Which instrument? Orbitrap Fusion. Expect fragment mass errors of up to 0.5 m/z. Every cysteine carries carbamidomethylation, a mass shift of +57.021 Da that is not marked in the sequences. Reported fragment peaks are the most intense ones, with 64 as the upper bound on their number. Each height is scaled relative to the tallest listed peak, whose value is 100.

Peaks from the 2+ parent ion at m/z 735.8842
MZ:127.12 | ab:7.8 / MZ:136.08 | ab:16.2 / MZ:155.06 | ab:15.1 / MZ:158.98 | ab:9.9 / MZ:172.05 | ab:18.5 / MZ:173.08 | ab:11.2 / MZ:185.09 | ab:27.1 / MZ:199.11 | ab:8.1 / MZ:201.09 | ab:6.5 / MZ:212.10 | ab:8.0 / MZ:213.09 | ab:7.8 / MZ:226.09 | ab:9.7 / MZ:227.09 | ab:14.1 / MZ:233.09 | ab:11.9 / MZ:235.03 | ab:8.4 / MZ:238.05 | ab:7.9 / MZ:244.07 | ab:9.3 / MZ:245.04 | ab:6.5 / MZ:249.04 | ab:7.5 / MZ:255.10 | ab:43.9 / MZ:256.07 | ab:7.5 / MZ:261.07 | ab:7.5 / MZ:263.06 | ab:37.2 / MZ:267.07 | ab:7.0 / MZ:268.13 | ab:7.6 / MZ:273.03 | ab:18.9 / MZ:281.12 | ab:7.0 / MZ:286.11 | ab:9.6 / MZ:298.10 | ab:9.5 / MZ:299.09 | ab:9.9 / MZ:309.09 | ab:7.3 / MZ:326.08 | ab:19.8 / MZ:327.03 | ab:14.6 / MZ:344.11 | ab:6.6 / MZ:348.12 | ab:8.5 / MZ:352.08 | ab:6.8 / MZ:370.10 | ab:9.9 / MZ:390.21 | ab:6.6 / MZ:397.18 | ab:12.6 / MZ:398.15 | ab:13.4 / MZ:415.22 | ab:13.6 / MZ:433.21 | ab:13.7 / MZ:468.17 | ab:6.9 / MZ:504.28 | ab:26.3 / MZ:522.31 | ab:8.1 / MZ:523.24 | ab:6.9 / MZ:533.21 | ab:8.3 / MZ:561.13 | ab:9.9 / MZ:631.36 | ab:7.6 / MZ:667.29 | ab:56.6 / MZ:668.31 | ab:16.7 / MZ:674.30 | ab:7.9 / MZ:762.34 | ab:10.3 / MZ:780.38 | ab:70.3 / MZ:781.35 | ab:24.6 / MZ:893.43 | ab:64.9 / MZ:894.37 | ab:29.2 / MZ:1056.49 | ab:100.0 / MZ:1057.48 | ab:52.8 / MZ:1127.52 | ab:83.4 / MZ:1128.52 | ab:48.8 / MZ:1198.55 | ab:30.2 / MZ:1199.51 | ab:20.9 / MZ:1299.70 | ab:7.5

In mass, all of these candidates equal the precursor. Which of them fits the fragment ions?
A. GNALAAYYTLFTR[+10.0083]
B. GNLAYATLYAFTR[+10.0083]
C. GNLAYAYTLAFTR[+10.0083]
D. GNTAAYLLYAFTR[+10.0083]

Best fit: D

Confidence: almost certain
Fragment ions:
| m/z | ion |
|---|---|
| 1056.49 | y8 |
| 1127.52 | y9 |
| 780.38 | y6 |
| 893.43 | y7 |
| 667.29 | y5 |
| 1057.48 | y8 13C |
| 1128.52 | y9 13C |
| 255.10 | b3-18 |
| 1198.55 | y10 |
| 894.37 | y7 13C |
| 185.09 | y1 |
| 504.28 | y4 |
| 781.35 | y6 13C |
| 1199.51 | y10 13C |
| 326.08 | b4-18 |
| 273.03 | b3 |
| 172.05 | b2 |
| 668.31 | y5 13C |
| 136.08 | imm(Y) |
| 155.06 | b2-17 |
| 433.21 | y3 |
| 415.22 | b5 or y3-18 |
| 398.15 | b5-17 |
| 397.18 | b5-18 |
| 762.34 | y6-18 |
| 561.13 | b6-17 |
| 286.11 | y2 |
| 674.30 | b7-17 |
| 268.13 | y2-18 |
| 1299.70 | y11 |
| 344.11 | b4 |